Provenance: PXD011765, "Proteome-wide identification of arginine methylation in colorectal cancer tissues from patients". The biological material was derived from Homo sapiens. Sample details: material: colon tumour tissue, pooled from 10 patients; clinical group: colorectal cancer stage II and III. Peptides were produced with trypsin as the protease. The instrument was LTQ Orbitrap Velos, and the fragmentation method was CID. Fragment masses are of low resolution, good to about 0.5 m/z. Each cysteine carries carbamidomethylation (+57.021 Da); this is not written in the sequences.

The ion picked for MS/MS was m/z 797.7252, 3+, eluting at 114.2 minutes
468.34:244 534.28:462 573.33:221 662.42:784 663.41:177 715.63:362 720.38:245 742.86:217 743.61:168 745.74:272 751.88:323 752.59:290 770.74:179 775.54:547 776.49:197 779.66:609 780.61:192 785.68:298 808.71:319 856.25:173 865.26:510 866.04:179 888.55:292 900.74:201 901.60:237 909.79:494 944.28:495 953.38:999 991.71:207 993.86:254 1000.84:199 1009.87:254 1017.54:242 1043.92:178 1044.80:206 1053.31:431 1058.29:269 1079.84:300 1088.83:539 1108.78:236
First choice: DVASLSSQLQDTQ[Deamidated]ELLQEETR
ID confidence: 0.50
Other possibilities: DVASLSSQLQ[Deamidated]DTQELLQEETR, 0.35; DVASLSSQLQDTQELLQEETR picked at isotope +1, 0.05
Source protein: Myosin-11 (MYH11, P35749) | Position in protein: 1309-1329 | Neutral mass: 2390.154 Da
Assigned peaks under the best match: 468.34 (b5-18) | 534.28 (y4) | 573.33 (b6) | 662.42 (y5) | 663.41 (y5 13C) | 745.74 (y12^2) | 752.59 (b14^2) | 775.54 (y6) | 776.49 (y6 13C) | 865.26 (b16^2) | 888.55 (y7) | 901.60 (b9) | 909.79 (y15^2) | 953.38 (y16^2) | 1017.54 (y8) | 1044.80 (y18-18^2)